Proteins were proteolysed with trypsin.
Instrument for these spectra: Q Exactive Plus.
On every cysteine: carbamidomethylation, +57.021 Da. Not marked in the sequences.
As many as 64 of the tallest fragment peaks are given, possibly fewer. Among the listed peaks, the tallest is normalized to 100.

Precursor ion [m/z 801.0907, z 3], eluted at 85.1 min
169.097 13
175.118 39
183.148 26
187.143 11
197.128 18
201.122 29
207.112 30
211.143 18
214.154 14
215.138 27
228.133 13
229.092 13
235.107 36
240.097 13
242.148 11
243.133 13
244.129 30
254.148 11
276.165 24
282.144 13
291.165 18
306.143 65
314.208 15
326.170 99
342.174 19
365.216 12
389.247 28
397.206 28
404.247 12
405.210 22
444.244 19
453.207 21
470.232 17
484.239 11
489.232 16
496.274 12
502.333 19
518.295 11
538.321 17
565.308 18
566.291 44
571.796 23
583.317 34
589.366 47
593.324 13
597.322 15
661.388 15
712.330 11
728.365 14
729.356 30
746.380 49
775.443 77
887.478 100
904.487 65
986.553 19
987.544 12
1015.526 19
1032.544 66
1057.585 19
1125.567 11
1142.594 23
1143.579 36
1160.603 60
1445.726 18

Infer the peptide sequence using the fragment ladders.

The precursor is at m/z 801.0907, its charge is 3+, and its neutral mass is 2400.250 Da.

With water plus a proton (19.018) as the starting point, the y ladder from the C-terminus reads:
y1 175.118: +156.100 = R
y2 276.165: +101.047 = T
y3 389.247: +113.082 = L/I
y4 502.333: +113.086 = L/I
y5 589.366: +87.033 = S
y6 775.443: +186.077 = W
y7 904.487: +129.044 = E
y8 1032.544: +128.057 = Q
y9 1160.603: +128.059 = Q
y(n) 1445.726: +285.123 = residues left unassigned
How far from the last y ion to MH+? 955.53 = residues left unassigned

b fragments, read from the N-terminus, starting with one proton (1.007):
b2 242.148: +241.141 = a gap that fits L/I + Q (order open)
b4 470.232: +228.084 = a gap that fits M + P, or N + N (order open)
b5 583.317: +113.085 = L/I
b6 746.380: +163.063 = Y
b(n) 1142.594: +396.214 = residues left unassigned

Across the two ladders, b 746.380 to the complement of y 1445.726: 210.16 = residues left unassigned
Across the two ladders, b 1142.594 to the complement of y 1445.726: 186.06 = a gap that fits A + D, or E + G (order open)
Across the two ladders, b 1142.594 to the complement of y 1160.603: 99.07 = V

That gives [241.141][228.084]LY[210.16][186.06]VQQEWSLLTR; these steps do not settle the rest. L stands for leucine or isoleucine, which have the same mass.

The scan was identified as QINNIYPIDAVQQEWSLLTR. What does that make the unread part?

QI weighs 241.143, for the gap of 241.141.
NN weighs 228.086, for the gap of 228.084.
PI weighs 210.137, for the gap of 210.16.
DA weighs 186.064, for the gap of 186.06.
Whole peptide: calculated 2400.244 Da, measured 2400.250.

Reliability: near certain, 99%
Ions assigned: 175.118 -> y1 +R; 276.165 -> y2 +T; 389.247 -> y3 +L; 502.333 -> y4 +L; 589.366 -> y5 +S; 775.443 -> y6 +W; 904.487 -> y7 +E; 1032.544 -> y8 +Q; 1160.603 -> y9 +Q; 1445.726 -> y12 +DAV; 242.148 -> b2 +QI; 470.232 -> b4 +NN; 583.317 -> b5 +I; 746.380 -> b6 +Y; 1142.594 -> b10; 1015.526 -> y8-NH3; 1143.579 -> y9-NH3; 571.796 -> y9-H2O++; 453.207 -> b4-NH3; 565.308 -> b5-H2O; 566.291 -> b5-NH3; 728.365 -> b6-H2O; 729.356 -> b6-NH3; 1125.567 -> b10-NH3; 214.154 -> a2; 183.148 -> int(PI-CO); 187.143 -> int(LT-CO); 197.128 -> int(LT-H2O); 201.122 -> int(SL); 211.143 -> int(PI); 215.138 -> int(LT); 228.133 -> int(IN); 229.092 -> int(NN); 314.208 -> int(SLL); 326.170 -> int(PID); 342.174 -> int(INN); 397.206 -> int(PIDA); 489.232 -> int(YPID); 496.274 -> int(PIDAV)